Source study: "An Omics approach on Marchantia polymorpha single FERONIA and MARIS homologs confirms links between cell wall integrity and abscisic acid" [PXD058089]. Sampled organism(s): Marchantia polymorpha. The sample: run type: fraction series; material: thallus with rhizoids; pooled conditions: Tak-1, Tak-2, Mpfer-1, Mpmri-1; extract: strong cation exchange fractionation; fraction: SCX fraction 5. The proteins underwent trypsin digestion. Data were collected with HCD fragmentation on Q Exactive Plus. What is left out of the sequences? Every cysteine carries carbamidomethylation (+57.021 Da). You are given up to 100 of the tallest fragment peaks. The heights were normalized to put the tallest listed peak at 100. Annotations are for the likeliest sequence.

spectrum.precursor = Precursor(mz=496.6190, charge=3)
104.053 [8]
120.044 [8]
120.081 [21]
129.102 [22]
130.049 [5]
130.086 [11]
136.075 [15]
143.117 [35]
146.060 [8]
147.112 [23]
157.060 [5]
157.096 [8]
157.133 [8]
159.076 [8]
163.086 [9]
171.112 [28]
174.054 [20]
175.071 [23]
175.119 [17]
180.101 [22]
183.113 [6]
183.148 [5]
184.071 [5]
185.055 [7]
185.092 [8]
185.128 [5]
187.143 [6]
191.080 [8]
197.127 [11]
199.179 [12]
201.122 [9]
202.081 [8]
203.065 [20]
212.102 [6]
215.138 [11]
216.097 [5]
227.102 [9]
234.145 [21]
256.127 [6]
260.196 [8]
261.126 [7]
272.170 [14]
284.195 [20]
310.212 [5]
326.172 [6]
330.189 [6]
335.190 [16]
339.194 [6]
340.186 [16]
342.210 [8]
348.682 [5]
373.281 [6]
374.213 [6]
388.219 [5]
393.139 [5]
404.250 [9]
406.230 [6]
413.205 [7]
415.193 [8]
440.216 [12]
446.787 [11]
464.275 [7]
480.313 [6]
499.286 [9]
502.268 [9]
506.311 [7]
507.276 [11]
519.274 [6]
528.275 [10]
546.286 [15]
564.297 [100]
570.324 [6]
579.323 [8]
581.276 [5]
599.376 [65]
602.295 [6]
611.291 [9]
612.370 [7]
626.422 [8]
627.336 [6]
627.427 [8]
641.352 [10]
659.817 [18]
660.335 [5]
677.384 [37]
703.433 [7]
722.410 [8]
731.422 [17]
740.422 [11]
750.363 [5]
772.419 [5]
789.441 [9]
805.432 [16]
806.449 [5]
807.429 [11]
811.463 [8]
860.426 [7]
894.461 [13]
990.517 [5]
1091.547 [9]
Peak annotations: 147.112 (y1) | 234.145 (y2) | 335.190 (y3) | 406.230 (y4) | 507.276 (y5) | 564.297 (y6) | 677.384 (y7) | 339.194 (y7²⁺) | 805.432 (y9) | 990.517 (y12) | 546.286 (y13²⁺) | 171.112 (b2) | 284.195 (b3) | 612.370 (b7) | 740.422 (b9) | 811.463 (b10) | 129.102 (y1-H2O) | 130.086 (y1-NH3) | 388.219 (y4-H2O) | 330.189 (y7-H2O²⁺) | 480.313 (b5-H2O) | 722.410 (b9-H2O) | 143.117 (a2) | 216.097 (int TGG)
Best candidate: VAIITGGAGAIGTATSK 0.99
Modifications: none | Chemical formula: C64H114N18O22 | Theoretical neutral mass: 1486.8355 Da | Backbone bonds with an ion: 14 of 16 | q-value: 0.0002